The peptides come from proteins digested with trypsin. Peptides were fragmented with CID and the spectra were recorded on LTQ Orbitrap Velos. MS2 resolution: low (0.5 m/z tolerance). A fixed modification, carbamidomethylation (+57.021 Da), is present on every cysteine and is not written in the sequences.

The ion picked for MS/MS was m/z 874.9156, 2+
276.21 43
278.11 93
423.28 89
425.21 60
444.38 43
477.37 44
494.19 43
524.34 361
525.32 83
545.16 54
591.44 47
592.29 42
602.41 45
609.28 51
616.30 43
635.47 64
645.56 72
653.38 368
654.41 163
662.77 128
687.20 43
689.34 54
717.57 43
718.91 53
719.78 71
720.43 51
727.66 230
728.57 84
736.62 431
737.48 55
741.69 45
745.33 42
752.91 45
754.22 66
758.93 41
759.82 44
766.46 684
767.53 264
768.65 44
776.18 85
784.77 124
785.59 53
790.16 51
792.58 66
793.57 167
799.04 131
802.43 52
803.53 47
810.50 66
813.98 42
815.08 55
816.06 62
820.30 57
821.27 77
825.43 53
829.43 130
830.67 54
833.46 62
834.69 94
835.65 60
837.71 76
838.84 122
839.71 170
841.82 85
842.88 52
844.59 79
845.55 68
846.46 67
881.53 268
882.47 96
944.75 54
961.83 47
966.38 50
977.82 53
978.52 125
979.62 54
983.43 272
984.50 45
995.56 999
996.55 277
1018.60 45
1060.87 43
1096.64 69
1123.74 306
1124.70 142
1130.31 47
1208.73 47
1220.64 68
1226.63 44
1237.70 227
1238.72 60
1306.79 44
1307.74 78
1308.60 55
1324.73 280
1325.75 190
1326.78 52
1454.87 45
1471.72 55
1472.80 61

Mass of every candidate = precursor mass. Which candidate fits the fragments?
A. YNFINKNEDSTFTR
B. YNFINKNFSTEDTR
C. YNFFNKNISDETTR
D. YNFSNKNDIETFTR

The answer is D, YNFSNKNDIETFTR. The matched b and y ions number 12 for A, 9 for B, 12 for C and 21 for D.

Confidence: 99%
Peak labels:
- y_2, 276.21
- b_2, 278.11
- y_3, 423.28
- b_3, 425.21
- b_4-H2O, 494.19
- y_4, 524.34
- y_4+i, 525.32
- b_5-NH3, 609.28
- y_5-H2O, 635.47
- y_5, 653.38
- y_5+i, 654.41
- y_11(2+), 662.77
- y_12-H2O(2+), 727.66
- y_12(2+), 736.62
- y_6, 766.46
- y_6+i, 767.53
- y_13(2+), 793.57
- y_7, 881.53
- y_7+i, 882.47
- b_8-NH3, 966.38
- y_8-NH3, 978.52
- y_8-NH3+i, 979.62
- b_8, 983.43
- b_8+i, 984.50
- y_8, 995.56
- y_8+i, 996.55
- b_9, 1096.64
- y_9, 1123.74
- y_9+i, 1124.70
- y_10-NH3, 1220.64
- y_10, 1237.70
- y_10+i, 1238.72
- y_11-H2O, 1306.79
- y_11-NH3, 1307.74
- y_11, 1324.73
- y_11+i, 1325.75
- y_12, 1471.72
- y_12+i, 1472.80